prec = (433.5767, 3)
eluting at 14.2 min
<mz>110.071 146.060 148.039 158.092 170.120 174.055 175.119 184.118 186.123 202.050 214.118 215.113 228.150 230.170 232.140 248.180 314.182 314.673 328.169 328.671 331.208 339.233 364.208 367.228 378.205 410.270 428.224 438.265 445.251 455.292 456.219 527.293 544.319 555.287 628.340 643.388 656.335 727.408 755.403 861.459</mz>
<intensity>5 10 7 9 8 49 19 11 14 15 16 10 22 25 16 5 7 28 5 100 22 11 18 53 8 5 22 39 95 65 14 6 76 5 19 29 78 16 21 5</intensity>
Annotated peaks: 175.12 y1 | 232.14 y2 | 331.21 y3 | 445.25 y4 | 544.32 y5 | 643.39 y6 | 861.46 y7 | 367.23 b1 | 184.12 b1^2+ | 438.27 b2 | 656.34 b3 | 328.67 b3^2+ | 755.40 b4 | 378.21 b4^2+ | 158.09 y1-17 | 215.11 y2-17 | 314.18 y3-17 | 428.22 y4-17 | 527.29 y5-17 | 339.23 a1 | 410.27 a2 | 628.34 a3 | 727.41 a4 | 186.12 int VN-28 | 214.12 int VN | 110.07 Imm-H | 230.17 tag ion
Peptide: [+229.1629]-HAW[+31.9898]VVNVGR 90%
Modified residues: a TMT 6/10/11-plex tag on the N-terminus and dioxidation on W3
Formula: C55[13C]4H92N17[15N]O15
Mass error: -0.9 ppm
Intensity explained: 75%
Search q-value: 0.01
Protein match: D-isomer specific 2-hydroxyacid dehydrogenase NAD-binding domain-containing protein (CTHT_0064520, G0SEP8)
Taxon: Chaetomium thermophilum
Residues whose order the peaks leave open: none

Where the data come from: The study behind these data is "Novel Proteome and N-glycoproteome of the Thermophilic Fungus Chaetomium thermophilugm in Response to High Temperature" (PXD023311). Species: Thermochaetoides thermophila. Recorded for this sample: strain: CGMCC 3.17990; material: mycelium; medium: CCM medium; time: 3 days growth; temperature: 30, 50 and 55 °C mixed in one TMT set; fraction: 13. Proteins were cut into peptides with trypsin. Tandem mass spectra were obtained on Q Exactive Plus by means of HCD fragmentation.